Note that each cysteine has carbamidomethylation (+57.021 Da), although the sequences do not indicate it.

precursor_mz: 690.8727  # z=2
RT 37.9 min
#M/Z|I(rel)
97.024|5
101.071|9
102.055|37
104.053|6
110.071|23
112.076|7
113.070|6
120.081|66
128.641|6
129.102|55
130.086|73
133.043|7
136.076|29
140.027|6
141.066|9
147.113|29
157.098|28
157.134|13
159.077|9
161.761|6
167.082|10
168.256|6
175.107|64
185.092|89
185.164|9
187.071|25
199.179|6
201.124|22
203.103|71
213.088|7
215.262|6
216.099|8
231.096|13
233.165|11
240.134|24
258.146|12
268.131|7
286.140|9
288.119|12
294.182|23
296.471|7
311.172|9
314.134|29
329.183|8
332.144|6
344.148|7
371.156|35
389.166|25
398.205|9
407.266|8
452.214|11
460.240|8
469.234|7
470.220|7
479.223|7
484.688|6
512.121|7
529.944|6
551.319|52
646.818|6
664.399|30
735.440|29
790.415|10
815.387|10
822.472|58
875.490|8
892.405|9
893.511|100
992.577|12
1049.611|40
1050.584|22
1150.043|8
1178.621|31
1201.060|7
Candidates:
  TTEGVASAIGSIFK - confident, 99%
Modifications: none
Chemical formula: C61H101N15O21
Explained intensity: 76%
Backbone bonds with an ion: 11 of 13
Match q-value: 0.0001
Protein: Phosphate acyltransferase (plsX, O24993)
Protein's organism: Helicobacter pylori
Peak identities: 102.055 is immonium E, 120.081 is immonium F, 129.102 is y1-H2O, 130.086 is y1-NH3, 141.066 is int. AS-H2O, 147.113 is y1, 157.098 is int. GV, 159.077 is int. AS, 175.107 is a2, 185.092 is b2-H2O, 187.071 is int. EG, 201.124 is int. SI, 203.103 is b2, 213.088 is int. TE-H2O, 231.096 is int. TE, 240.134 is int. VAS-H2O, 258.146 is int. VAS, 268.131 is int. EGV-H2O, 286.140 is int. EGV, 288.119 is int. TEG, 294.182 is y2, 314.134 is b3-H2O, 329.183 is int. VASA, 332.144 is b3, 371.156 is b4-H2O, 389.166 is b4, 407.266 is y3, 470.220 is b5-H2O, 551.319 is y5, 664.399 is y6, 735.440 is y7, 822.472 is y8, 875.490 is y9-H2O, 893.511 is y9, 992.577 is y10, 1049.611 is y11

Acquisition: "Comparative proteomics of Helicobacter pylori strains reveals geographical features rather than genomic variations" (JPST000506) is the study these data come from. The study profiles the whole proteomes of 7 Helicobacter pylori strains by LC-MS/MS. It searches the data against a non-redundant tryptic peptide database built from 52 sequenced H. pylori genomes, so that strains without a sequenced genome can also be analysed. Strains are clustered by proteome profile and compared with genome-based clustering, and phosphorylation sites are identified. The sample: organism: Helicobacter pylori. The protein sample was treated with trypsin for digestion.